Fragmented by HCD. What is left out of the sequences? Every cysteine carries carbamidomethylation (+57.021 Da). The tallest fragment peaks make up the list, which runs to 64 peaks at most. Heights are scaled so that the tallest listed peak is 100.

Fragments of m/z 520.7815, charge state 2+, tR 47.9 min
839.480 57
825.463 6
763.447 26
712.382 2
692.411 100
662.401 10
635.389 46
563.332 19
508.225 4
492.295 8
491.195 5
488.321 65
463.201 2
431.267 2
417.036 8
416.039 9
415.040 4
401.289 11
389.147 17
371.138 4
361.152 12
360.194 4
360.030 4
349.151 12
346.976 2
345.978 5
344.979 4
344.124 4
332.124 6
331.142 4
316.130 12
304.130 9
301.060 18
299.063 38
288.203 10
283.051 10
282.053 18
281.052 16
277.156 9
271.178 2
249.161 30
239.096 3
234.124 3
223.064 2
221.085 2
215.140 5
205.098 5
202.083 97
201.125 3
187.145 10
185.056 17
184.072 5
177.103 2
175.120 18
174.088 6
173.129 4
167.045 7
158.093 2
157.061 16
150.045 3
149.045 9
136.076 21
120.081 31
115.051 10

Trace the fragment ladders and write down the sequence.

The precursor has m/z 520.7815 and charge 2+, which gives a neutral mass of 1039.548 Da.

y series, read from the C-terminus, beginning at water plus a proton (19.018):
y1 175.120: +156.102 = R
y2 288.203: +113.083 = L/I
y3 401.289: +113.086 = L/I
y4 488.321: +87.032 = S
y5 635.389: +147.068 = F
y6 692.411: +57.022 = G
y7 839.480: +147.069 = F
How far from the last y ion to MH+? 201.08 = perhaps N + S (order unknown)

b series, read from the N-terminus, starting from a proton (1.007):
b2 202.083: +201.076 = perhaps N + S (order unknown)
b3 349.151: +147.068 = F

Partial sequence: [201.076 Da]FGFSLLR. Any L could be I.

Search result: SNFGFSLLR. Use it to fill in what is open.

SN accounts for the 201.076 gap (calc. 201.075).
Its calculated mass is 1039.545 Da, and the precursor gives 1039.548.

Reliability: 99%
Marked peaks:
y6	692.411
b2	202.083
y4	488.321
y7	839.480
y5	635.389
F immonium	120.081
y1	175.120
b4-NH3	389.147
b2-NH3	185.056
b3	349.151
y3	401.289
y2	288.203
a2	174.088
b3-NH3	332.124
FG internal	205.098
b2-H2O	184.072
SL-CO internal	173.129
b3-H2O	331.142
SL internal	201.125
y1-NH3	158.093
FG-CO internal	177.103
y2-NH3	271.178